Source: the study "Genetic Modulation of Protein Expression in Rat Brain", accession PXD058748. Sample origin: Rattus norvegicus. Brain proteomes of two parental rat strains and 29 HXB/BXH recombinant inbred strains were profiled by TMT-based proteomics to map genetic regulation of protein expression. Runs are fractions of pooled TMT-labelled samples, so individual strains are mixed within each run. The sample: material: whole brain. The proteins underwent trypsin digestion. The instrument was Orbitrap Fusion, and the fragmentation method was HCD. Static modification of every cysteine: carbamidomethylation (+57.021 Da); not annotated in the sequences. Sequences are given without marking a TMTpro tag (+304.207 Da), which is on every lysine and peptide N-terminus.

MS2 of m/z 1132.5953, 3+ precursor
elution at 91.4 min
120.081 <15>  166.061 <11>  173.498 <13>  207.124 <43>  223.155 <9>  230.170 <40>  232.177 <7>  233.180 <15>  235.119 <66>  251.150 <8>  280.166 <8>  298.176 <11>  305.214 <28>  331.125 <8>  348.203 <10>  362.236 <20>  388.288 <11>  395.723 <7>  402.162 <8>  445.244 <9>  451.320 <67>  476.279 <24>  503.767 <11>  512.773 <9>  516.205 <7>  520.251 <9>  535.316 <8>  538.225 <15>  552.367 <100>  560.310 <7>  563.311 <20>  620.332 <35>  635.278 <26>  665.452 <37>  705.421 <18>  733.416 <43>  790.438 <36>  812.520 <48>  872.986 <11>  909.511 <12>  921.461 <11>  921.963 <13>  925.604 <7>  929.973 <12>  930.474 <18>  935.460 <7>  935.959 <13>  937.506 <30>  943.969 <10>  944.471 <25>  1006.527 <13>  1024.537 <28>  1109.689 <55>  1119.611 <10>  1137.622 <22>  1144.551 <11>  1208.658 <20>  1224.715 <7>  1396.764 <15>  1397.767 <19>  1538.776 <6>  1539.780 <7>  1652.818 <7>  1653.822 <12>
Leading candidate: GNSGLGFSIAGGTDNPHIGDDPSIFITK - 0.99
Chemical formula: C138[13C]14H237N35[15N]4O48 | Calculated monoisotopic mass: 3394.7654 Da | Mass error: -0.4 ppm | Intensity explained: 79% | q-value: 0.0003 | Source protein: Disks large homolog 4 (Dlg4, P31016) | Location: 71-98 | Species: Rattus norvegicus | Neutral mass: 3394.764 Da | Order taken from the database: G11-D14, P16-H17, G19-D20, P22-S23
Fragment ions: y2 (552.37), y1 (451.32), int. PH (235.12), y7 (1109.69), y4 (812.52), int. PH-CO (207.12), b5 (733.42), y3 (665.45), b6 (790.44), b4 (620.33), b7 (937.51), whole tag (305.21), b8 (1024.54), int. PHIGDD (635.28), b2 (476.28), b9 (1137.62), b10 (1208.66), b3 (563.31), b1 (362.24), y10+i (1397.77), a5 (705.42), imm. F (120.08), y10 (1396.76), b8-H2O (1006.53), b17-NH3^2+i (935.96), a7 (909.51), b15+i (1653.82), int. PSI (298.18), b17^2 (943.97), b9-H2O (1119.61), int. PHI (348.20), int. PSIF (445.24), int. HI-CO (223.16), int. PHIGD (520.25), int. HI (251.15), a3 (535.32), int. PSI-H2O (280.17), int. TDN (331.13), b14+i (1539.78), y8 (1224.72), y5 (925.60), b15 (1652.82), b17-NH3^2 (935.46), b14 (1538.78)